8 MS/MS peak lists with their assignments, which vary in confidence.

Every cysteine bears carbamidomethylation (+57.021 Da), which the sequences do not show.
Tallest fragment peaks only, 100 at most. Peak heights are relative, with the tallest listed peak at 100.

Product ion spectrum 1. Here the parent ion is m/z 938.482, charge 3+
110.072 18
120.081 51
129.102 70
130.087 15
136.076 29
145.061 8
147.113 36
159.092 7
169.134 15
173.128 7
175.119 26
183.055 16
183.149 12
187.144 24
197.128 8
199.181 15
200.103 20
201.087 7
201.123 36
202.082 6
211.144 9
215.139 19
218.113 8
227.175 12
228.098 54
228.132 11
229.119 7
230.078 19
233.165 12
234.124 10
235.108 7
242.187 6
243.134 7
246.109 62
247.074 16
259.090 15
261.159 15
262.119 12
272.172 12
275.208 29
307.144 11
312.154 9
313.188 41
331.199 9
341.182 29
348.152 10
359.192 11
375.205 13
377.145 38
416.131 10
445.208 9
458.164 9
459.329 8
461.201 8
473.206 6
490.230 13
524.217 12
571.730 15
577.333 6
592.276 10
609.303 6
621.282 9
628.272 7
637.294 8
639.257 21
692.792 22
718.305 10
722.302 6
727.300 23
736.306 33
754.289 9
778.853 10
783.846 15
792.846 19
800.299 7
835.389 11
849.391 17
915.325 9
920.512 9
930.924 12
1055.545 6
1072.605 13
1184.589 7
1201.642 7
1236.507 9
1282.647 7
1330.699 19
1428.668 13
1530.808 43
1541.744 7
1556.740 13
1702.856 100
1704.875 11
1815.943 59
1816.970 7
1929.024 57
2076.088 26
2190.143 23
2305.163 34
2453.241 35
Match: SGTIFDNFLIGDSIEEAAERGEALKK at M+3 (99%)
Mods: none; Intensity explained: 48%; Bonds covered: 16 of 25; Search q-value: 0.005
Interpreted peaks:
- 120.08: immonium F
- 129.10: y1-18
- 130.09: y1-17
- 145.06: b2
- 147.11: y1
- 218.11: a3
- 228.10: b3-18
- 246.11: b3
- 275.21: y2
- 331.20: a4
- 341.18: b4-18
- 359.19: b4
- 375.21: internal NFL
- 377.15: internal FDN
- 459.33: y4
- 490.23: internal IFDN
- 524.22: internal FDNF
- 621.28: b6
- 718.31: b7-17
- 1072.61: y10
- 1201.64: y11
- 1330.70: y12
- 1530.81: y14
- 1702.86: y16
- 1815.94: y17
- 1929.02: y18
- 2076.09: y19
- 2190.14: y20
- 2305.16: y21

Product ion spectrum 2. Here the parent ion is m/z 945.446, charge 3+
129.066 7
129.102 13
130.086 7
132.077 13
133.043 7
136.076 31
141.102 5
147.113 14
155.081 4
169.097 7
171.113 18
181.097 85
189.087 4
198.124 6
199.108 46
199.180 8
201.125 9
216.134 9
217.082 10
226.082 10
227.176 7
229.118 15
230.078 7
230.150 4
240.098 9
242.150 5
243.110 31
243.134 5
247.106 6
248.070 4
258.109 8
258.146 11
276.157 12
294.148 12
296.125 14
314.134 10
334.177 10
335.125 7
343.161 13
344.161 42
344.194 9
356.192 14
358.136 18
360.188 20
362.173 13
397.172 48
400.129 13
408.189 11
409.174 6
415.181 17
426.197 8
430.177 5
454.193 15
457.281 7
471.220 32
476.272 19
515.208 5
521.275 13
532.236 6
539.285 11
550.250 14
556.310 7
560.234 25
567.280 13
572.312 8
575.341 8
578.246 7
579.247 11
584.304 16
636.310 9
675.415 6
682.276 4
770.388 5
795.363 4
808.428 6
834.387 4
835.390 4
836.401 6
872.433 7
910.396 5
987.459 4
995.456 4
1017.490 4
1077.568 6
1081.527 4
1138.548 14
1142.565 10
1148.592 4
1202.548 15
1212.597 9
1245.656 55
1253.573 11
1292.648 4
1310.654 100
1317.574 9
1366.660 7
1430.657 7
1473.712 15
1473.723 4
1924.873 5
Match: LDNQLIEQCSSLLDGSADHVDINM(ox)K at M+3 (98%)
Mods: oxidation on M24; Intensity explained: 23%; Bonds covered: 13 of 24; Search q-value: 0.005
Interpreted peaks:
- 129.10: y1-18
- 130.09: y1-17
- 133.04: immonium C(cam)
- 147.11: y1
- 201.13: a2
- 229.12: b2
- 230.15: y2-64
- 294.15: y2
- 343.16: b3
- 344.19: y3-64
- 408.19: y3
- 454.19: b4-17
- 471.22: b4
- 521.28: y4
- 556.31: a5
- 567.28: b5-17
- 584.30: b5
- 808.43: y7-64
- 872.43: y7
- 987.46: y8
- 1081.53: y10-64
- 1138.55: y11-64
- 1202.55: y11
- 1253.57: y12-64
- 1317.57: y12
- 1366.66: y13-64
- 1430.66: y13

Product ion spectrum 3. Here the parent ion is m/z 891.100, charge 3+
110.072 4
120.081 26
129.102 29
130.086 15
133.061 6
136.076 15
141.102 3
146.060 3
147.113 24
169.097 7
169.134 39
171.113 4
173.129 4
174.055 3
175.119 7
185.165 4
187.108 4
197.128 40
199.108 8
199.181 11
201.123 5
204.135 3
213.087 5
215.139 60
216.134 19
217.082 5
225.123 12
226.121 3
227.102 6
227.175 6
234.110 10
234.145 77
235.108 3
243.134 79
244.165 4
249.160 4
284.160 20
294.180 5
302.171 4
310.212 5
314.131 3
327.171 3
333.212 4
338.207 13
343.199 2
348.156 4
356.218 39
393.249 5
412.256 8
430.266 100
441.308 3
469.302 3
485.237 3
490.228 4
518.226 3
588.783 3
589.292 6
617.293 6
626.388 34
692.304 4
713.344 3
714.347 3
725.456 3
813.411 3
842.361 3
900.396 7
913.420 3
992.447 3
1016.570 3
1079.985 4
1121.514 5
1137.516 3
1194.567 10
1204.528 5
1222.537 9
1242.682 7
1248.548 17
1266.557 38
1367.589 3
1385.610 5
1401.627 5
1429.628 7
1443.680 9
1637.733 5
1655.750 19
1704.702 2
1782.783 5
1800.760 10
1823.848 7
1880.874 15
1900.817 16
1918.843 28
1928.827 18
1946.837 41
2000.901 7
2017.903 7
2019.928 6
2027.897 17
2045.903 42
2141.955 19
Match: no peptide assigned

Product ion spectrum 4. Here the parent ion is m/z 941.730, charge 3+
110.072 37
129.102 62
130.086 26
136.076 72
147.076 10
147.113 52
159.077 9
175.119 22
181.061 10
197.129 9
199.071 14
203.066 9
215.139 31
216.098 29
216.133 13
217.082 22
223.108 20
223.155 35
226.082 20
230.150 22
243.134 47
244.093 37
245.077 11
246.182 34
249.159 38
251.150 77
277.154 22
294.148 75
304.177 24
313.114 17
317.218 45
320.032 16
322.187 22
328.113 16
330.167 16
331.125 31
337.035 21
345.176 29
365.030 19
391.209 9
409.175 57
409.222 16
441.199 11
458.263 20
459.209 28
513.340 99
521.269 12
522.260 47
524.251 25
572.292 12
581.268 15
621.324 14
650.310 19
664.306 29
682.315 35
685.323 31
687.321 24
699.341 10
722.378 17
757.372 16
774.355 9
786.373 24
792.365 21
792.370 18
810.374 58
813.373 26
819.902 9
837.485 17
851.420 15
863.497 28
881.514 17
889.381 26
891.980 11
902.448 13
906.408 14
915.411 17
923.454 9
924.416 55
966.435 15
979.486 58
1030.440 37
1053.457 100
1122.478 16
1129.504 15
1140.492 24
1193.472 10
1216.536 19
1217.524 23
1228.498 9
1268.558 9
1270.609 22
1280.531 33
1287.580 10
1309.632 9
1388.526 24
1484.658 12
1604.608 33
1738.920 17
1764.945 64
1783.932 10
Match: HLASN(deam)GTQNESQDSASYDETYLDM(ox)K at M+2 (90%)
Mods: deamidation on N5 and oxidation on M24; Intensity explained: 60%; Bonds covered: 20 of 24
Interpreted peaks:
- 110.07: immonium H
- 129.10: y1-18
- 130.09: y1-17
- 136.08: immonium Y
- 147.11: y1
- 159.08: internal AS
- 199.07: internal ES-18
- 203.07: internal SN(deam)
- 216.10: internal SQ
- 217.08: internal ES
- 223.16: a2
- 226.08: internal NE-18
- 230.15: y2-64
- 244.09: internal NE
- 245.08: internal DE
- 249.16: internal YL-28
- 251.15: b2
- 277.15: internal YL
- 294.15: y2
- 304.18: b3-18
- 313.11: internal NES-18
- 322.19: b3
- 331.13: internal NES
- 345.18: y3-64
- 391.21: b4-18
- 409.18: y3
- 409.22: b4
- 458.26: y4-64
- 522.26: y4
- 524.25: b5
- 581.27: b6
- 621.32: y5-64
- 664.31: b7-18
- 682.32: b7
- 685.32: y5
- 786.37: y6
- 792.37: b8-18
- 810.37: b8
- 851.42: y7-64
- 906.41: b9-18
- 915.41: y7
- 924.42: b9
- 966.44: y8-64
- 1030.44: y8
- 1053.46: b10
- 1122.48: b11-18
- 1129.50: y9-64
- 1140.49: b11
- 1216.54: y10-64
- 1268.56: b12
- 1280.53: y10
- 1287.58: y11-64

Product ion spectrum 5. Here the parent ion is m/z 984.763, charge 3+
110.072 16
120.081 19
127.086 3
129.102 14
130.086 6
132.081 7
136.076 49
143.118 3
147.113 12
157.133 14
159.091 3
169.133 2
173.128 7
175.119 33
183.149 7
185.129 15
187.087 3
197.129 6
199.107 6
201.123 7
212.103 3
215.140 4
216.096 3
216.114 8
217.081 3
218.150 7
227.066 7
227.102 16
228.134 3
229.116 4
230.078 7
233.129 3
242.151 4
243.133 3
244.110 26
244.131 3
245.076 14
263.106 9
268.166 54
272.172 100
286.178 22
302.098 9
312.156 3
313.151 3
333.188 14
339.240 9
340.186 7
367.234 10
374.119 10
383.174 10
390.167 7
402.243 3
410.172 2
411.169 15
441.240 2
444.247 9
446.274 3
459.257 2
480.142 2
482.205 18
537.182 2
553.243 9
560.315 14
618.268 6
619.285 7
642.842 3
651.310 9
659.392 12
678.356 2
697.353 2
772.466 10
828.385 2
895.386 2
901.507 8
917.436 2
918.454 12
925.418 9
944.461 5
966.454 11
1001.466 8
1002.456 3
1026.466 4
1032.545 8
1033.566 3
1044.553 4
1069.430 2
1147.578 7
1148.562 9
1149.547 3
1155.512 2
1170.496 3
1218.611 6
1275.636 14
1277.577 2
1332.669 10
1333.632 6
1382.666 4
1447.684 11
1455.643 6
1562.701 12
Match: DNSTCIIHYIDYGNEETCSFENLR at M+2 (60%)
Interpreted peaks:
- 110.07: immonium H
- 120.08: immonium F
- 136.08: immonium Y
- 175.12: y1
- 230.08: b2
- 402.24: y3
- 678.36: y5
- 925.42: y7
- 1026.47: y8
- 1155.51: y9

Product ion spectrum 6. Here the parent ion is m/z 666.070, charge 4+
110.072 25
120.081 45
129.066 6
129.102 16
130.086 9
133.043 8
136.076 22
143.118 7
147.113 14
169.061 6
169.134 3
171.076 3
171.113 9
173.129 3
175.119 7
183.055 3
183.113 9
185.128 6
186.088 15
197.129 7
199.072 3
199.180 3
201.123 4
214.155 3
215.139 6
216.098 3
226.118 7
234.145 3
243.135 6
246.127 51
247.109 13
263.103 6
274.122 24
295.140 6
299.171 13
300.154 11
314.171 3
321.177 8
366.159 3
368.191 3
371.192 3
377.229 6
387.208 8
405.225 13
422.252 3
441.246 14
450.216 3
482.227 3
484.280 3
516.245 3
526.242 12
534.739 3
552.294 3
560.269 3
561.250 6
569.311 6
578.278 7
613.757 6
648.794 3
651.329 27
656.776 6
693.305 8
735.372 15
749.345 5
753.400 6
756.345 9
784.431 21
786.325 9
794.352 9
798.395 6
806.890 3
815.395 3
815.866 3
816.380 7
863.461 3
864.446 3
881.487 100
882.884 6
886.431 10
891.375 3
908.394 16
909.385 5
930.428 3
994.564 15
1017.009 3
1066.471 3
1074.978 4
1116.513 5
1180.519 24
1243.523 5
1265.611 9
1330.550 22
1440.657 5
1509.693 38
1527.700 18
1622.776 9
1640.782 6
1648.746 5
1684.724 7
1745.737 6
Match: LGQLTGTNLDEIFSLINTDQESSK and a calcium ion in place of two protons (+37.947 Da), position not fixed by the fragments (90%)
Interpreted peaks:
- 120.08: immonium F
- 129.10: y1-18
- 130.09: y1-17
- 143.12: a2
- 147.11: y1
- 171.11: b2
- 173.13: internal SL-28
- 183.11: internal SL-18
- 186.09: internal GQ
- 197.13: internal LT-18
- 201.12: internal SL
- 215.14: internal LT
- 216.10: internal TN
- 234.15: y2
- 299.17: b3
- 321.18: y3
- 450.22: y4
- 560.27: y5-18
- 561.25: y5-17
- 578.28: y5
- 693.31: y6
- 794.35: y7
- 815.87: y14-18^2+
- 891.38: y8-17
- 908.39: y8
- 1066.47: y19-17^2+
- 1074.98: y19^2+
- 1180.52: b11
- 1440.66: b13
- 1509.69: b14-18
- 1527.70: b14
- 1622.78: b15-18
- 1640.78: b15
- 1648.75: y14

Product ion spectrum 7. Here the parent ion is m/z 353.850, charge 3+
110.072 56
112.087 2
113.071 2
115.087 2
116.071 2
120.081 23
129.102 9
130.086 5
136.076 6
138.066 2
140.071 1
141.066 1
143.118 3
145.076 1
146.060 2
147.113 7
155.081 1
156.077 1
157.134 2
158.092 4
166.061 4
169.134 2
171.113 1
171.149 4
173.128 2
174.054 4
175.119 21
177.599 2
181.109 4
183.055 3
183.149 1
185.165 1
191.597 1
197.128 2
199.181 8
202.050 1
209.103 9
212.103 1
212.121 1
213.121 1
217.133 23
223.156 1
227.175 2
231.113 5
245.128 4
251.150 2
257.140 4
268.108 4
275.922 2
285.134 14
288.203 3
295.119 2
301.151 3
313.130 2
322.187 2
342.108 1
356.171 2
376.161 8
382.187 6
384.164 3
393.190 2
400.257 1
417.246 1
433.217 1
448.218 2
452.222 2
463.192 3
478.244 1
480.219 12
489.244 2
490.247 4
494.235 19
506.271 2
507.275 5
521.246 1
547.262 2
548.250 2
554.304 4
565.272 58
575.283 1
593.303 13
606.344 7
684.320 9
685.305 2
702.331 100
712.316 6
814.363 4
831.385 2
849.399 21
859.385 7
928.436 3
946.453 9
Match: IPFHATW(diox)R (90%)
Mods: dioxidation on W7; Intensity explained: 68%; Bonds covered: 7 of 7; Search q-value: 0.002
Interpreted peaks:
- 110.07: immonium H
- 112.09: immonium R-17
- 120.08: immonium F
- 158.09: y1-17
- 175.12: y1
- 181.11: internal HA-28
- 183.15: a2
- 209.10: internal HA
- 217.13: internal PF-28
- 245.13: internal PF
- 257.14: internal FH-28
- 285.13: internal FH
- 356.17: internal FHA
- 376.16: y2-17
- 382.19: internal PFH
- 393.19: y2
- 494.24: y3
- 547.26: y4-18
- 548.25: y4-17
- 565.27: y4
- 684.32: y5-18
- 685.31: y5-17
- 702.33: y5
- 831.39: y6-18
- 849.40: y6
- 928.44: y7-18
- 946.45: y7

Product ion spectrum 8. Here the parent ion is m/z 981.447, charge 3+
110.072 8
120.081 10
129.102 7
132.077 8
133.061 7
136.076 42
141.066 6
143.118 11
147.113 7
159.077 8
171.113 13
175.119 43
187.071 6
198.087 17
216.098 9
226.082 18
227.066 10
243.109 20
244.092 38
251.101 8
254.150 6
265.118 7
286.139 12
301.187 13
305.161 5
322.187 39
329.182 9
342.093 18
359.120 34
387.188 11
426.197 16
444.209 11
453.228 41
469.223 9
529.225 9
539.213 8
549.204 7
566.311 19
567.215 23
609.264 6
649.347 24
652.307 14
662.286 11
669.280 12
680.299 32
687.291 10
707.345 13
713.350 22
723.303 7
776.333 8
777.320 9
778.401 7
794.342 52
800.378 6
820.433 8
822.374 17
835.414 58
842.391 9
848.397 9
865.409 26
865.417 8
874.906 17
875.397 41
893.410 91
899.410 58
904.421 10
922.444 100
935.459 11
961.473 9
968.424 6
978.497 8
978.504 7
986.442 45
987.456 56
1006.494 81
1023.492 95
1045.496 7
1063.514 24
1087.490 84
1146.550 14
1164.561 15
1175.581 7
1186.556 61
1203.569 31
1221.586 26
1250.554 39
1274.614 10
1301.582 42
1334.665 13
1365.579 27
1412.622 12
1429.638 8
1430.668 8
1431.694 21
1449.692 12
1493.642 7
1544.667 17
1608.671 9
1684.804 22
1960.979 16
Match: AN(deam)GEGHLNVLGTGLDQDYTSGEM(ox)IMFR (95%)
Mods: deamidation on N2 and oxidation on M23; Intensity explained: 78%; Bonds covered: 23 of 26; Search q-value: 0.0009
Interpreted peaks:
- 110.07: immonium H
- 120.08: immonium F
- 136.08: immonium Y
- 143.12: internal LG-28
- 159.08: a2
- 171.11: internal LG
- 175.12: y1
- 187.07: b2
- 216.10: a3
- 226.08: b3-18
- 227.07: b3-17
- 244.09: b3
- 265.12: internal YT
- 286.14: internal GLD
- 305.16: y2-17
- 322.19: y2
- 329.18: internal LGTG
- 359.12: internal DQD
- 387.19: internal TGLD
- 453.23: y3
- 549.20: b6-18
- 566.31: y4
- 567.22: b6
- 649.35: y5-64
- 652.31: a7
- 662.29: b7-18
- 680.30: b7
- 713.35: y5
- 776.33: b8-18
- 777.32: b8-17
- 794.34: b8
- 835.41: y7-64
- 842.39: y6
- 865.42: a9
- 875.40: b9-18
- 893.41: b9
- 899.41: y7
- 922.44: y8-64
- 968.42: y8-18
- 978.50: a10
- 986.44: y8
- 1006.49: b10
- 1023.49: y9-64
- 1045.50: b11-18
- 1063.51: b11
- 1087.49: y9
- 1146.55: b12-18
- 1164.56: b12
- 1186.56: y10-64
- 1203.57: b13-18
- 1221.59: b13
- 1250.55: y10
- 1301.58: y11-64
- 1334.67: b14
- 1365.58: y11
- 1429.64: y12-64
- 1431.69: b15-18
- 1449.69: b15
- 1493.64: y12
- 1544.67: y13-64
- 1608.67: y13

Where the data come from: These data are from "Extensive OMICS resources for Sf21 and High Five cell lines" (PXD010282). The study's record names Spodoptera frugiperda and Trichoplusia ni. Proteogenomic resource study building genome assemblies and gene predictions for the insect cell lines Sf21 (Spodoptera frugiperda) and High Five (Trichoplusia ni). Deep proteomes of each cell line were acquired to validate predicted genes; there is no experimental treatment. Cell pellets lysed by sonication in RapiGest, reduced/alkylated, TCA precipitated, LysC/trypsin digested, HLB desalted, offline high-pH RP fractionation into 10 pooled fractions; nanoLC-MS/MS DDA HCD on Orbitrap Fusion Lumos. Digestion of the proteins employed trypsin. Fragment m/z values are singly charged equivalents where a charge could be assigned, and as recorded otherwise.